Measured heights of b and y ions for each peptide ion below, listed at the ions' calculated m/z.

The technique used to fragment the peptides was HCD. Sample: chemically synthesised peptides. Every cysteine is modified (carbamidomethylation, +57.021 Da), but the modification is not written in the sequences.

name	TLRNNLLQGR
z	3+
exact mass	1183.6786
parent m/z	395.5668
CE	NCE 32
175.12;27.0 "y1"
215.14;4.0 "b2"
232.14;20.0 "y2"
237.15;1.0 "y4++"
300.17;8.0 "b5++"
356.71;2.0 "b6++"
360.20;100.0 "y3"
371.24;5.0 "b3"
473.28;91.0 "y4"
485.28;9.0 "b4"
485.78;16.0 "y8++"
542.32;9.0 "y9++"
586.37;4.0 "y5"
599.33;89.0 "b5"
712.41;20.0 "b6"
814.45;2.0 "y7"
825.49;1.0 "b7"

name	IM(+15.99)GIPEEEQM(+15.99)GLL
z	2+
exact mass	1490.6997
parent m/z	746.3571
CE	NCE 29
132.10;6.0 "y1"
245.19;10.0 "y2"
261.13;38.0 "b2"
302.21;4.0 "y3"
318.15;75.0 "b3"
431.23;100.0 "b4"
449.24;5.0 "y4"
528.29;16.0 "b5"
577.30;5.0 "y5"
657.33;8.0 "b6"
786.37;11.0 "b7"
835.39;2.0 "y7"
915.41;10.0 "b8"
1043.47;22.0 "b9"
1061.48;41.0 "y9"
1190.51;4.0 "b10"
1247.53;28.0 "b11"

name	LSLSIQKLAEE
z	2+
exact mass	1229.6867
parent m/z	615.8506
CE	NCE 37
148.06;21.0 "y1"
201.12;100.0 "b2"
277.10;5.0 "y2"
314.21;5.0 "b3"
348.14;3.0 "y3"
359.19;7.0 "y6++"
401.24;13.0 "b4"
415.73;2.0 "y7++"
461.22;3.0 "y4"
589.32;29.0 "y5"
642.38;4.0 "b6"
717.38;14.0 "y6"
770.48;14.0 "b7"
830.46;6.0 "y7"
883.56;6.0 "b8"
917.49;15.0 "y8"
954.60;3.0 "b9"
1030.58;2.0 "y9"
1117.61;3.0 "y10"